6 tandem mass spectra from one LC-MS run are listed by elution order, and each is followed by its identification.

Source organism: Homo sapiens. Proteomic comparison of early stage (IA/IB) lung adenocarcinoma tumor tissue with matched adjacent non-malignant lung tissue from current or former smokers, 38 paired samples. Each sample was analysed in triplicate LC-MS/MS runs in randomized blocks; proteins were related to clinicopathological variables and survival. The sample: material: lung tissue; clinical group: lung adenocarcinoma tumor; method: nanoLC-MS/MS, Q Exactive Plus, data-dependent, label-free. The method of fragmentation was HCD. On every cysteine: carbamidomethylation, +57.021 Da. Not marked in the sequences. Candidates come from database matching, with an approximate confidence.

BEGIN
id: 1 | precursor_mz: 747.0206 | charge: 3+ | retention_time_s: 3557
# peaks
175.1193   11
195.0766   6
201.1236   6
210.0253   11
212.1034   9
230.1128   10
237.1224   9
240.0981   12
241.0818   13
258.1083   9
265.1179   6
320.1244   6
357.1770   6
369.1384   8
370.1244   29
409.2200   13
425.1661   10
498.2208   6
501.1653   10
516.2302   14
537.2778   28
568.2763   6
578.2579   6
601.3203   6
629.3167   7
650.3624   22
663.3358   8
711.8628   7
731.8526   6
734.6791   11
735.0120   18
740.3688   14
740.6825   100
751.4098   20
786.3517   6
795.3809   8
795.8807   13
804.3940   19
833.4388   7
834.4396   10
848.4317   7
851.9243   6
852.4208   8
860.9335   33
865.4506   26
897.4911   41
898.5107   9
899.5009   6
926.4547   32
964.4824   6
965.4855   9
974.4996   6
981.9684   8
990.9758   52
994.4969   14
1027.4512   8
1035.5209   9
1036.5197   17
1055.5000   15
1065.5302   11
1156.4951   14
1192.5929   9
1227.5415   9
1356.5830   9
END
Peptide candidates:
1. QEEMLQREEAENTLQSFR as its M+1 isotope | 90%
Intensity explained: 68%
Bonds covered: 14 of 17
Peak identities: y1 175.1193 | y3 409.2200 | y4 537.2778 | y5 650.3624 | y6 751.4098 | y7 865.4506 | y8 994.4969 | y9 1065.5302 | y12 2+ 740.3688 | y13 2+ 804.3940 | y14 2+ 860.9335 | y15 2+ 926.4547 | y16 2+ 990.9758 | y17 2+ 1055.5000 | b2 258.1083 | y7-NH3 848.4317 | y12-NH3 2+ 731.8526 | y13-H2O 2+ 795.3809 | y13-NH3 2+ 795.8807 | y14-H2O 2+ 851.9243 | y14-NH3 2+ 852.4208 | y16-H2O 2+ 981.9684 | b2-H2O 240.0981 | b2-NH3 241.0818 | b3-H2O 369.1384 | b3-NH3 370.1244 | b4-NH3 501.1653 | b8-NH3 1027.4512 | b9-NH3 1156.4951 | b9-H2O 2+ 578.2579 | b10-NH3 1227.5415 | b11-NH3 1356.5830 | a2 230.1128 | parent-H2O 3+ 740.6825

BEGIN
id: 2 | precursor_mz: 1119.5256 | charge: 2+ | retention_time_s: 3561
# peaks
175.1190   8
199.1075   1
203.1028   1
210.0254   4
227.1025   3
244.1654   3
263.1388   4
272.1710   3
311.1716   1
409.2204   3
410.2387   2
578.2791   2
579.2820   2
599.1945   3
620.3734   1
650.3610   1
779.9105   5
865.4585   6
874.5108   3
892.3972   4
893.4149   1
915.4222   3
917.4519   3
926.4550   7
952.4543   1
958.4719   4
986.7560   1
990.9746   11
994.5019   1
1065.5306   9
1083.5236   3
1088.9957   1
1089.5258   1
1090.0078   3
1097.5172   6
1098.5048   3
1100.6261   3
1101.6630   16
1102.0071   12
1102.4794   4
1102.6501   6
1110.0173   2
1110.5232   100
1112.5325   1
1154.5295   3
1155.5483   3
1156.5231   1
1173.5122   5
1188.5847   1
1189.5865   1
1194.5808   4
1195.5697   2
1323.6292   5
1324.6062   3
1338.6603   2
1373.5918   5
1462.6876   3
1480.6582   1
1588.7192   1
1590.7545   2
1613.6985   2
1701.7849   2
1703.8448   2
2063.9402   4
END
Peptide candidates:
1. QEEMLQREEAENTLQSFR | 99%
Precursor error: -0.7 ppm
Intensity explained: 58%
Bonds covered: 11 of 17
Peak identities: y1 175.1190 | y3 409.2204 | y5 650.3610 | y7 865.4585 | y8 994.5019 | y9 1065.5306 | y10 1194.5808 | y11 1323.6292 | y15 2+ 926.4550 | y16 2+ 990.9746 | b7 915.4222 | b9 1173.5122 | b11 1373.5918 | b13 1588.7192 | b14 1701.7849 | b17 2063.9402 | y12-NH3 1462.6876 | y13-NH3 1590.7545 | y14-NH3 1703.8448 | y15-H2O 2+ 917.4519 | parent-H2O 2+ 1110.5232

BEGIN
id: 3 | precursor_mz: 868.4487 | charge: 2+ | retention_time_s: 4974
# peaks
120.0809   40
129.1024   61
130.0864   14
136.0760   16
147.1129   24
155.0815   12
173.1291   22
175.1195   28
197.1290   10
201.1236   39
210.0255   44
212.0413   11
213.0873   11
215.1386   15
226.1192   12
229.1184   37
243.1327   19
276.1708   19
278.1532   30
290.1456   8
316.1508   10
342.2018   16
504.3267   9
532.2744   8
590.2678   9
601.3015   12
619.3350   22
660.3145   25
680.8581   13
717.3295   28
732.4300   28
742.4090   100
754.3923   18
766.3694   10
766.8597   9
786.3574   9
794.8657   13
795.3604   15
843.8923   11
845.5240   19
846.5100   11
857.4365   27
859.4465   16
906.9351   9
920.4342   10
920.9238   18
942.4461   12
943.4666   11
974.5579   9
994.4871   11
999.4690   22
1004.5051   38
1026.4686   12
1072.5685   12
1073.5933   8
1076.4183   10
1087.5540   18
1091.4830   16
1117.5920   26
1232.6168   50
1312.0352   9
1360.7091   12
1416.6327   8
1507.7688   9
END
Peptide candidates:
1. EVFKDLFDPIIEDR | 99%
Precursor error: -0.0 ppm
Intensity explained: 40%
Bonds covered: 10 of 13
Peak identities: y1 175.1195 | y2 290.1456 | y4 532.2744 | y6 742.4090 | y7 857.4365 | y8 1004.5051 | y9 1117.5920 | y10 1232.6168 | y11 1360.7091 | y11 2+ 680.8581 | y12 1507.7688 | y12 2+ 754.3923 | b2 229.1184 | b8 994.4871 | b5-H2O 601.3015 | a2 201.1236 | parent-H2O 2+ 859.4465 | imm F 120.0809

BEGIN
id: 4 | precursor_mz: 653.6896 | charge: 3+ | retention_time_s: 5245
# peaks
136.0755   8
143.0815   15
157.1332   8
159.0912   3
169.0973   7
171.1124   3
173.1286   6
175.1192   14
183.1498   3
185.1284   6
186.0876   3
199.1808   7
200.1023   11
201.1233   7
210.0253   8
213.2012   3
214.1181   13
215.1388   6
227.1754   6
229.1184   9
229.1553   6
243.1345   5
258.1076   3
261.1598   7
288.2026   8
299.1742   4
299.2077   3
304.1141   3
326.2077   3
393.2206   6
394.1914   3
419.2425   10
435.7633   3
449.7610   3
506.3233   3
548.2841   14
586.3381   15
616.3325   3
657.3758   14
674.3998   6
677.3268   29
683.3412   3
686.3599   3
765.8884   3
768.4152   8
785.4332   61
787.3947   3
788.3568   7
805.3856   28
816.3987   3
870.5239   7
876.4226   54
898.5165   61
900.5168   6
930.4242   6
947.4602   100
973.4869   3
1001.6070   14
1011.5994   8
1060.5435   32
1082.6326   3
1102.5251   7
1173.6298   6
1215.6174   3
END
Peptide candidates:
1. KMVGGIAQIIAAQEEMLR as its M+1 isotope | 90%
Intensity explained: 77%
Bonds covered: 12 of 17
Peak identities: y1 175.1192 | y2 288.2026 | y3 419.2425 | y4 548.2841 | y5 677.3268 | y6 805.3856 | y7 876.4226 | y8 947.4602 | y9 1060.5435 | y10 1173.6298 | b6 586.3381 | b7 657.3758 | b8 785.4332 | b8 2+ 393.2206 | b9 898.5165 | b9 2+ 449.7610 | b10 1011.5994 | b11 1082.6326 | y6-NH3 788.3568 | y6-H2O 2+ 394.1914 | a9 870.5239 | AA internal 143.0815 | IA-CO internal 157.1332 | GI internal 171.1124 | IA internal 185.1284 | II-CO internal 199.1808 | AQ internal 200.1023 | VGG internal 214.1181 | II internal 227.1754 | QE internal 258.1076

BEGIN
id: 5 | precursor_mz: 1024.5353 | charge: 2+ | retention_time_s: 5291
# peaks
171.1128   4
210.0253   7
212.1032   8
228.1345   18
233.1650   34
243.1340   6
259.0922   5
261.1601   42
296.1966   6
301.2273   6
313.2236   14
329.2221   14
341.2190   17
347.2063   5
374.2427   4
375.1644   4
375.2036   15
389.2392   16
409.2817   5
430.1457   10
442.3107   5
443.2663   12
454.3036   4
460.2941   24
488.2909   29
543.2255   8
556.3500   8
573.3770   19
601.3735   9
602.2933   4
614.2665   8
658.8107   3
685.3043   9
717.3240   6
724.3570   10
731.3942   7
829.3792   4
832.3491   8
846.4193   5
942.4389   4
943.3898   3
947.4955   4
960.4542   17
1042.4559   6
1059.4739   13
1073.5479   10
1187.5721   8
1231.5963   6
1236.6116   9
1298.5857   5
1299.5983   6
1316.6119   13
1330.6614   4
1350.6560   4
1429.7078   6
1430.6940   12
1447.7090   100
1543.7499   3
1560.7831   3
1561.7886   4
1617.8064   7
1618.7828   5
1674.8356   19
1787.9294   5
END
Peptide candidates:
1. LFIGGLPNYLNDDQVKEL | 99%
Precursor error: -3.2 ppm
Intensity explained: 65%
Bonds covered: 13 of 17
Peak identities: y3 389.2392 | y6 731.3942 | y7 846.4193 | y9 1073.5479 | y10 1236.6116 | y11 1350.6560 | y12 1447.7090 | y12 2+ 724.3570 | y14 1617.8064 | y15 1674.8356 | b2 261.1601 | b3 374.2427 | b5 488.2909 | b6 601.3735 | b14 1560.7831 | b16 1787.9294 | y2-H2O 243.1340 | y12-H2O 1429.7078 | b14-NH3 1543.7499 | a2 233.1650 | a5 460.2941 | a6 573.3770 | IG internal 171.1128 | PN internal 212.1032 | LN internal 228.1345 | IGGL internal 341.2190 | PNY internal 375.1644 | FIGG internal 375.2036 | PNYLN internal 602.2933 | PNYLND internal 717.3240 | b14 iso1 1561.7886

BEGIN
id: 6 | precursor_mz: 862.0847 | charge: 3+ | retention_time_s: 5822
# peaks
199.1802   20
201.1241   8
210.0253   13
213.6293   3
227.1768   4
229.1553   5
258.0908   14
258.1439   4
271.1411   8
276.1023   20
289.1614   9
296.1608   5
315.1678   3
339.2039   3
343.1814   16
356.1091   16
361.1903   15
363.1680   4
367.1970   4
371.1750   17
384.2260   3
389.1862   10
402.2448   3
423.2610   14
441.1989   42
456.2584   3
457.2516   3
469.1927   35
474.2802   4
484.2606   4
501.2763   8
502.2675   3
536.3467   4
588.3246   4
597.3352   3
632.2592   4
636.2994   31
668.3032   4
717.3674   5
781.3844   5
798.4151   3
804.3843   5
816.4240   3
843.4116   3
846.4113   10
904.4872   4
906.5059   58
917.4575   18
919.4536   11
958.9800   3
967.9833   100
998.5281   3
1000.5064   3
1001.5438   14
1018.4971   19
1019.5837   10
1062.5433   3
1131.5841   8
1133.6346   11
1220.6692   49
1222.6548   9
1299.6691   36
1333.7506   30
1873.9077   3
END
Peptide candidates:
1. QEDLYPPTAGPDPALTAEEWLGGR as its M+1 isotope | 90%
Intensity explained: 34%
Bonds covered: 10 of 23
Peak identities: y3 289.1614 | y4 402.2448 | y5 588.3246 | y6 717.3674 | y7 846.4113 | y9 1018.4971 | y10 1131.5841 | y12 1299.6691 | y18 2+ 919.4536 | y19 2+ 967.9833 | y19-H2O 2+ 958.9800 | b3-NH3 356.1091 | b4-NH3 469.1927 | b5-NH3 632.2592 | PPT internal 296.1608 | PPTA internal 367.1970